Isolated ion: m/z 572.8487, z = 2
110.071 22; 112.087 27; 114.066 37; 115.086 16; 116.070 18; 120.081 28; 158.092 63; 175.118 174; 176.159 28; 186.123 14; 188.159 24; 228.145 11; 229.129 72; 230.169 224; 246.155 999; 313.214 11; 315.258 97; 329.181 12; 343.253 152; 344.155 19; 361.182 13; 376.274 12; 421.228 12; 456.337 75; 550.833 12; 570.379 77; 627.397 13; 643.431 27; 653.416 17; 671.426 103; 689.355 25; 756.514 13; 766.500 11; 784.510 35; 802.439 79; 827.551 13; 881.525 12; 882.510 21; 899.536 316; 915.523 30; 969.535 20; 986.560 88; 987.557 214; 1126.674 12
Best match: (+229.16)-ILNTLDAR (99%)
Mods: a TMT 6/10/11-plex tag on the N-terminus | Chemical formula: C47[13C]4H90N13[15N]O15 | Monoisotopic mass: 1143.6815 Da | Explained intensity: 81% | Bond coverage: 7 of 7 | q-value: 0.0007 | Protein: Uncharacterized protein (NEMVEDRAFT_v1g223229, A7T734) | Measured neutral mass: 1143.683 Da
Annotation: Imm-R-NH3 (112.087), y1-NH3 (158.092), y1 (175.118), y2-H2O (228.145), y2-NH3 (229.129), whole tag (230.169), y2 (246.155), a1 (315.258), int LNT (329.181), b1 (343.253), y3-NH3 (344.155), y3 (361.182), b2 (456.337), b3 (570.379), a4 (643.431), b4-H2O (653.416), b4 (671.426), y6 (689.355), a5 (756.514), b5-H2O (766.500), b5 (784.510), y7 (802.439), b6-H2O (881.525), b6-NH3 (882.510), b6 (899.536)

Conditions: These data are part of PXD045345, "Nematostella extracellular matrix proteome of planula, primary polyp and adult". Sample source (organism): Nematostella vectensis. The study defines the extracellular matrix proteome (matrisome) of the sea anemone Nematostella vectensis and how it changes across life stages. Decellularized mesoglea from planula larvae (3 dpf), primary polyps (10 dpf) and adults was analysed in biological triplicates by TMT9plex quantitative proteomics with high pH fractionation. Sample details: material: decellularized mesoglea (extracellular matrix). The digest was prepared with trypsin. The experiment used Q Exactive as its mass spectrometer.